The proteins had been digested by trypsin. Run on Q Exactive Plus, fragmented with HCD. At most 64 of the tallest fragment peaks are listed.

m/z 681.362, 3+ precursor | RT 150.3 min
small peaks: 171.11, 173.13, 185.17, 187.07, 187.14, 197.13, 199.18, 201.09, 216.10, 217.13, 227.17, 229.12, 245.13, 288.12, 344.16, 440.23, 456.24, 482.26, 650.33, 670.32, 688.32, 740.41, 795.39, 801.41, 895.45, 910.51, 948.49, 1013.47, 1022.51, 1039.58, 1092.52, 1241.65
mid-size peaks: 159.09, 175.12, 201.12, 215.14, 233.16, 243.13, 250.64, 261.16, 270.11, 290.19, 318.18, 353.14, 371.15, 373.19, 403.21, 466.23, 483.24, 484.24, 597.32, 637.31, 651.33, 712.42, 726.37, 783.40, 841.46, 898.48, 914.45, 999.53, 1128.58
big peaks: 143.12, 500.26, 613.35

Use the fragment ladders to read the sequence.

The precursor m/z of 681.362 at charge 3+ translates to a neutral mass of 2041.064 Da.

The y ladder begins at 19.018 (water plus a proton) and is read from the C-terminus:
y1 175.12: +156.10 = R
y3 403.21: +228.09 = a gap that fits M + P, or N + N (order open)
y4 500.26: +97.05 = P
y5 613.35: +113.09 = L/I
y6 712.42: +99.07 = V
y7 841.46: +129.04 = E
y8 898.48: +57.02 = G
y9 999.53: +101.05 = T
y10 1128.58: +129.05 = E
y11 1241.65: +113.07 = L/I
Last y ion to MH+: 800.42 = unidentified residues

b series, read from the N-terminus, starting from a proton (1.007):
b1 171.11: +170.10 = L/I with the terminal +57.02
b2 318.18: +147.07 = F
b ion 688.32: +370.14 = unidentified residues
b ion 801.41: +113.09 = L/I

Sequence with mass gaps: (+57.02)-LF[370.14]LLETGEVLP[228.09]R. Read L as L or I.

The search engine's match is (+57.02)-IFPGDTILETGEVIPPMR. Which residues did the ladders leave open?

370.14 Da is PGDT, whose residues add up to 370.149.
228.09 Da is PM, whose residues add up to 228.093.
The peptide's calculated mass is 2041.055 Da.

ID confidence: 85%
What each peak is: a1 at 143.12, b1 at 171.11, y1 at 175.12, internal GE at 187.07, internal TI-CO at 187.14, internal TI-H2O at 197.13, internal IL-CO at 199.18, internal EV-CO at 201.12, internal TI at 215.14, internal FP-CO at 217.13, internal IL at 227.17, internal EV at 229.12, internal LE at 243.13, internal FP at 245.13, y4^2 at 250.64, internal PGD at 270.11, internal ETG at 288.12, a2 at 290.19, b2 at 318.18, internal PGDT at 371.15, y3 at 403.21, y4-NH3 at 483.24, internal PGDTI at 484.24, y4 at 500.26, internal PGDTIL at 597.32, y5 at 613.35, b6-H2O at 670.32, b6 at 688.32, y6 at 712.42, b7-H2O at 783.40, b7 at 801.41, y7 at 841.46, y8 at 898.48, y9 at 999.53, y10 at 1128.58, y11 at 1241.65